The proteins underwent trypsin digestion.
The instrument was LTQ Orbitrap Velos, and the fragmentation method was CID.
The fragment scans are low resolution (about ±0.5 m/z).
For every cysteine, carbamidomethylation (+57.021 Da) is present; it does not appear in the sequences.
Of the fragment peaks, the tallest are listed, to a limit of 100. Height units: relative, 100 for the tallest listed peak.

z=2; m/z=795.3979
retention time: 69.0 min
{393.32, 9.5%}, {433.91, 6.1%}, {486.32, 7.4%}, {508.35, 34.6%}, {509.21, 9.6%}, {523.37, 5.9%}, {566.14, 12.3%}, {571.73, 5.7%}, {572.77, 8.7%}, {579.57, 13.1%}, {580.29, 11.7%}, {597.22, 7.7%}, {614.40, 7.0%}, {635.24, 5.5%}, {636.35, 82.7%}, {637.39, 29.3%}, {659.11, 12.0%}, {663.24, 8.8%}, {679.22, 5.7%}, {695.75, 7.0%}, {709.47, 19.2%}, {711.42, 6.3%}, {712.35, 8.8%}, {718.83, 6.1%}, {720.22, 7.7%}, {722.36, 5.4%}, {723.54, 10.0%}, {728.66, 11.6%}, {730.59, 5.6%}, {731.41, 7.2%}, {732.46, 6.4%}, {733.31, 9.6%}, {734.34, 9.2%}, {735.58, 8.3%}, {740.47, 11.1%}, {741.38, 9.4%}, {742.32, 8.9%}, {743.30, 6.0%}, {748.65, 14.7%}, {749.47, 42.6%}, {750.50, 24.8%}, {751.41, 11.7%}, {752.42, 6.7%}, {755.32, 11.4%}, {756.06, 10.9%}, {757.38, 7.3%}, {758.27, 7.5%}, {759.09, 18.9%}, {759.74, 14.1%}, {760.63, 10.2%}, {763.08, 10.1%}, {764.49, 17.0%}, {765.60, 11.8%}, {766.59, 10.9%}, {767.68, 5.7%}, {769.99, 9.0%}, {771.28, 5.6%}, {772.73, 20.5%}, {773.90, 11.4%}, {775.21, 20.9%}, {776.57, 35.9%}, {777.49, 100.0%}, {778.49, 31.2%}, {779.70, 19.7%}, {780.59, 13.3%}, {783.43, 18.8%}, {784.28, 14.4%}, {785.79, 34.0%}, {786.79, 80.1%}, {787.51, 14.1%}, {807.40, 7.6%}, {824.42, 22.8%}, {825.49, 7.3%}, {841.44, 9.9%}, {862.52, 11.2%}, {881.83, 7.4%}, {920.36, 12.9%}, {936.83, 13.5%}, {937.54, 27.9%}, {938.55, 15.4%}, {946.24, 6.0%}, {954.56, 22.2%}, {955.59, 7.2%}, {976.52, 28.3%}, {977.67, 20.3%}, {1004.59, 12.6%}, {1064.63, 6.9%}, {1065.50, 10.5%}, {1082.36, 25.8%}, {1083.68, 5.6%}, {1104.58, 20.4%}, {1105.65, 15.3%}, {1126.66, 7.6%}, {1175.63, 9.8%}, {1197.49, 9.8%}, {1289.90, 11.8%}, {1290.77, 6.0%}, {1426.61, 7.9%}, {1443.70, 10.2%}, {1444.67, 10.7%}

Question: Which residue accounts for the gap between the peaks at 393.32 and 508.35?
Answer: It works out to 115.03, which fits aspartate (D) (residue mass 115.03).

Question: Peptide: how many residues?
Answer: 15 residues long.

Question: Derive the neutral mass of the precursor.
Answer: 1588.781 Da, calculated as (m/z − 1.00728) × 2.

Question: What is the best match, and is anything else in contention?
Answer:
1) GDQNAQNLLGADFVK (prob. 99%)

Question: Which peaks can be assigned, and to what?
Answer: y3 = 393.32, y4 = 508.35, y6 = 636.35, y7 = 749.47, y8 = 862.52, y9 = 976.52, y10 = 1104.58, y11 = 1175.63, y13^2+ = 709.47, b5 = 486.32, b6 = 614.40, b8 = 841.44, b9 = 954.56, b12 = 1197.49, b14 = 1443.70, y7-H2O = 731.41, b6-NH3 = 597.22, b7-NH3 = 711.42, b8-NH3 = 824.42, b9-NH3 = 937.54, b11-H2O = 1064.63, b11-NH3 = 1065.50, b14-NH3 = 1426.61, prec-H2O^2+ = 786.79, y4 M+1 = 509.21, y6 M+1 = 637.39, y7 M+1 = 750.50, b8-NH3 M+1 = 825.49, b9-NH3 M+1 = 938.55, b9 M+1 = 955.59, y9 M+1 = 977.67, y10 M+1 = 1105.65, b14 M+1 = 1444.67